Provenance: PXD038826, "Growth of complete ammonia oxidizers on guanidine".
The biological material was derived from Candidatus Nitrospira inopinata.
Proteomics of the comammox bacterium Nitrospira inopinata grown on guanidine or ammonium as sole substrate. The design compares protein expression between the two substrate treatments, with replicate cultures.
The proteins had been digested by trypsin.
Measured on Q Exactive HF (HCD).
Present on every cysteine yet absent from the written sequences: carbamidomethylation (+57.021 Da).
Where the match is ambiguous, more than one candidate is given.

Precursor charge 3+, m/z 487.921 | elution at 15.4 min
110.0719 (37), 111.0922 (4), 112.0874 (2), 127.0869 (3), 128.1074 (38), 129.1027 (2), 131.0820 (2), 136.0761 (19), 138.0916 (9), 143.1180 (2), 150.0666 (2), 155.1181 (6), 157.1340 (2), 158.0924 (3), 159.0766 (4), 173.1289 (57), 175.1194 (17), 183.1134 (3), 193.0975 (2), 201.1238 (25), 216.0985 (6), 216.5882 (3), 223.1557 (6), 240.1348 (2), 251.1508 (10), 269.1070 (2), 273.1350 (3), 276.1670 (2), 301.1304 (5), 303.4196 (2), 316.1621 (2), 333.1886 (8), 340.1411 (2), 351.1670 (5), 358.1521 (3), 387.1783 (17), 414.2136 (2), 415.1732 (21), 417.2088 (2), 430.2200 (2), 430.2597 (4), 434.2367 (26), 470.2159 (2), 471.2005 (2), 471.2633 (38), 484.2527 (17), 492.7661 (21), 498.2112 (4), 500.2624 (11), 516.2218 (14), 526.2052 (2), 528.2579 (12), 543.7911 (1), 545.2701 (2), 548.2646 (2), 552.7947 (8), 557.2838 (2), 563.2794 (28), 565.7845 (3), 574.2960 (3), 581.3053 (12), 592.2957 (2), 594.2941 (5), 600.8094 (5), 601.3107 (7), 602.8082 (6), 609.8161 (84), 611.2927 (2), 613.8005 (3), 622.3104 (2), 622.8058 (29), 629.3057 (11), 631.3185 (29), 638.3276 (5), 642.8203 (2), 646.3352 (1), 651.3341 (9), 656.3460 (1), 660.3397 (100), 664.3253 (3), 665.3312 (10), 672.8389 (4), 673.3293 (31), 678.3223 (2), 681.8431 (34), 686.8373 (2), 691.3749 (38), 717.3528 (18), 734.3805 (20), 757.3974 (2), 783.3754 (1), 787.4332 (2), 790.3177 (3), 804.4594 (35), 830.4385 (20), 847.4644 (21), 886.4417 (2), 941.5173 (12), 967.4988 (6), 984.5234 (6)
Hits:
1) VTGGYHLK(carb)ETGTR: likely, 70%
2) (carb)-VTGGYHLKETGTR: long shot, 5%
Observed mass: 1460.741 Da
Peak identities for the first candidate:
110.0719 → Imm-H
112.0874 → Imm-R-NH3
131.0820 → TG-CO internal
136.0761 → Imm-Y
158.0924 → y1-NH3+
159.0766 → TG internal
173.1289 → a2+
175.1194 → y1+
183.1134 → b2-H2O+
201.1238 → b2+
216.0985 → TGG internal
223.1557 → HL-CO internal
240.1348 → b3-H2O+
251.1508 → HL internal
273.1350 → y5-H2O++
276.1670 → y2+
301.1304 → YH internal
316.1621 → y3-NH3+
333.1886 → y3+
358.1521 → GYH internal
414.2136 → YHL internal
415.1732 → GGYH internal
417.2088 → y4-NH3+
434.2367 → y4+
484.2527 → y8-NH3++
492.7661 → y8++
545.2701 → y5-H2O+
563.2794 → y5+
565.7845 → y9-NH3++
574.2960 → y9++
594.2941 → y10-NH3++
602.8082 → y10++
622.3104 → y11-H2O++
622.8058 → y11-NH3++
631.3185 → y11++
672.8389 → y12-H2O++
673.3293 → y12-NH3++
681.8431 → y12++
717.3528 → y6-NH3+
734.3805 → y6+
830.4385 → y7-NH3+
847.4644 → y7+
967.4988 → y8-NH3+
984.5234 → y8+